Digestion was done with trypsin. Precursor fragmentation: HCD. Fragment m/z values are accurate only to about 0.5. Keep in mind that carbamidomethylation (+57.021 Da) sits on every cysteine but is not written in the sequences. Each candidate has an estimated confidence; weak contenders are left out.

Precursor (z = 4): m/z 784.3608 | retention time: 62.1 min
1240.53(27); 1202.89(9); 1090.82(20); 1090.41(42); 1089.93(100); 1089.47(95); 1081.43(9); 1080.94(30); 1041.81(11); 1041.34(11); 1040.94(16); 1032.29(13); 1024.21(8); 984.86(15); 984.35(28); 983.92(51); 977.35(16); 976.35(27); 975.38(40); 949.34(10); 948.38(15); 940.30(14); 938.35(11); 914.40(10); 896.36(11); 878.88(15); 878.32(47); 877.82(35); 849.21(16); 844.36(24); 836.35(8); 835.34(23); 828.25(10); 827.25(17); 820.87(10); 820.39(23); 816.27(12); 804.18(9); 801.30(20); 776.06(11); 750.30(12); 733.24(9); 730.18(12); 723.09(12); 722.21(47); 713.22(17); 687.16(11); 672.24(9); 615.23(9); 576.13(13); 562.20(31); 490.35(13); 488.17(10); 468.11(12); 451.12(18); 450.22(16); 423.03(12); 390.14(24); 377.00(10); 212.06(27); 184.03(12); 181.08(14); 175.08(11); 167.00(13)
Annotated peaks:
175.08 → y1 +R
390.14 → y3 +NT
562.20 → y5 +GD
722.21 → y6 +C
835.34 → y7 +L
948.38 → y8 +L
1240.53 → y10 +YE
820.39 → y13++ +RKD
878.32 → y14++ +D
983.92 → y16++ +PD
1040.94 → y17++ +N
1089.93 → y18++ +P
1202.89 → y20++ +NL
181.08 → b1 +(carb)-H
468.11 → b4 +STV
615.23 → b5 +F
844.36 → b7 +DN
488.17 → y4-NH3
450.22 → b4-H2O
827.25 → b7-NH3
723.09 → y6 13C
828.25 → b7-NH3 13C
836.35 → y7 13C
949.34 → y8 13C
Interpretation: (carb)-HSTVFDNLPNPDDRKDYELLCGDNTR
ID confidence: 0.80